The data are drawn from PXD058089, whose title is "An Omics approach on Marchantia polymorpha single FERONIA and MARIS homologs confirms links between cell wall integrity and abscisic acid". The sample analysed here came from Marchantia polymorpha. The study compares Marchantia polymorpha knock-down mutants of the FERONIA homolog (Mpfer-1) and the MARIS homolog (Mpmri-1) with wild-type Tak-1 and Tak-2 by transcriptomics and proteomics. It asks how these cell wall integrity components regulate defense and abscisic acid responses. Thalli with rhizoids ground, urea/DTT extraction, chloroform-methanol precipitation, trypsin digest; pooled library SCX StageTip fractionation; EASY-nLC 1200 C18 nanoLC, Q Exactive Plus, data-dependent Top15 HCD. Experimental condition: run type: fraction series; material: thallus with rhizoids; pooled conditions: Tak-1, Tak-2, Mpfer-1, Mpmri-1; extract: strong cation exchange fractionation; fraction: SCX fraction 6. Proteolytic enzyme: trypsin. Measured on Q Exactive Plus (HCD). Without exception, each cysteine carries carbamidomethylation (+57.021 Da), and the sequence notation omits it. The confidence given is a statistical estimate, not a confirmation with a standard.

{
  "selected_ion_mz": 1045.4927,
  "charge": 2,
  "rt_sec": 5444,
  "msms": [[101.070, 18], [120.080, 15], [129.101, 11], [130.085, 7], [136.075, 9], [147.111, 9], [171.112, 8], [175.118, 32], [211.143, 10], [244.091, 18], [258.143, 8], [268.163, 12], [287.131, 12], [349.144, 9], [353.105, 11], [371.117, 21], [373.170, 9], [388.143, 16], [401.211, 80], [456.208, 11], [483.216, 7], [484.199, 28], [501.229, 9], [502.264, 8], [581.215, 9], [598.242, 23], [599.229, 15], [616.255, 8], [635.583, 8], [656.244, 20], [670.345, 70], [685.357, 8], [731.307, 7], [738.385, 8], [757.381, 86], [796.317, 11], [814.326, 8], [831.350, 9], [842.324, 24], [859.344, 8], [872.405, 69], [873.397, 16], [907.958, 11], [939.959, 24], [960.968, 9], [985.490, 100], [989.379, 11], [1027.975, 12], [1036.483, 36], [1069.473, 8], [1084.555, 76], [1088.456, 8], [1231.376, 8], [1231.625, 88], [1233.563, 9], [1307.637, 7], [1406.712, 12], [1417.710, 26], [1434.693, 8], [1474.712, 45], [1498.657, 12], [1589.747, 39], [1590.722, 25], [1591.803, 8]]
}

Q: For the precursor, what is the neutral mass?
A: The value is 2088.971 Da, the product of (m/z − 1.00728) and 2.

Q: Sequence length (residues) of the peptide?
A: 19 residues.

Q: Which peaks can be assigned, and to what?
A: a1 at 101.070 | immonium F at 120.080 | GL internal at 171.112 | y1 at 175.118 | b2 at 244.091 | SGL internal at 258.143 | y2-17 at 287.131 | b4-17 at 371.117 | DSGL internal at 373.170 | b4 at 388.143 | y3 at 401.211 | b5-18 at 483.216 | b5-17 at 484.199 | b5 at 501.229 | y4 at 502.264 | b6-18 at 598.242 | b6-17 at 599.229 | b6 at 616.255 | b7-17 at 656.244 | y6 at 670.345 | y7 at 757.381 | b8-17 at 842.324 | b8 at 859.344 | y8 at 872.405 | y9 at 985.490 | parent-18^2 at 1036.483 | y10 at 1084.555 | b10-17 at 1088.456 | y11 at 1231.625 | y12 at 1417.710 | y13 at 1474.712 | y14 at 1589.747

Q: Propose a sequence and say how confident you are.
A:
1. QDSGLDGWFVLDSPATPER [0.99]

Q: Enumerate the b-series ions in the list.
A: b2, b4, b5, b6 and b8.